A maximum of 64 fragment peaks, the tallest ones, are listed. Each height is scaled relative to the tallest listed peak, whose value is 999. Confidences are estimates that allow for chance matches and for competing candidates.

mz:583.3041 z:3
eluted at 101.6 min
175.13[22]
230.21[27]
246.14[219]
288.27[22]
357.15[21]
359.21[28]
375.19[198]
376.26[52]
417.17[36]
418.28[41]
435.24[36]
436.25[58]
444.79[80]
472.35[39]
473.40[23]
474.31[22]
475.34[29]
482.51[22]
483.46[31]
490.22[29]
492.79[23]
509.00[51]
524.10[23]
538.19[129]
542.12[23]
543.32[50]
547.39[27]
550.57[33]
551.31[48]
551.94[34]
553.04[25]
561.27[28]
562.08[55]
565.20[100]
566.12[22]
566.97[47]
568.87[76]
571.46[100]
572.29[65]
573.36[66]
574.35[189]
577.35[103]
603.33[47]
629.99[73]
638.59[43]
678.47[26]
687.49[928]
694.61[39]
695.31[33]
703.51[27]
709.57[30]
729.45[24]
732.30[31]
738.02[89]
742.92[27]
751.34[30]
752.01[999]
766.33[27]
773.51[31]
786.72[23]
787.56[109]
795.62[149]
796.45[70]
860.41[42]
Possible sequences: {"(tmt)-ELASTERELDEAR": "99%"}
Molecular formula: C69[13C]4H123N20[15N]O28; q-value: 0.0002; Protein match: LIX1-like protein (Lix1l, Q5PQQ7); Species: Rattus norvegicus
Identified fragments: y(1) +R at 175.13; y(2) +A at 246.14; y(3) +E at 375.19; y(4) +D at 490.22; y(6) +EL at 732.30; y(7)^2 +R at 444.79; y(12)^2 at 695.31; b(1) +(tmt)-E at 359.21; b(2) +L at 472.35; b(3) +A at 543.32; b(6) +STE at 860.41; b(10)^2 at 687.49; b(11)^2 +E at 752.01; b(12)^2 +A at 787.56; parent-H2O^3 at 577.35; y(3) isotope at 376.26

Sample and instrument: Source organism: Rattus norvegicus. Protein cleavage by trypsin. Measured on Orbitrap Fusion Lumos (CID). Fragments were measured at unit resolution, so match them within 0.5 m/z.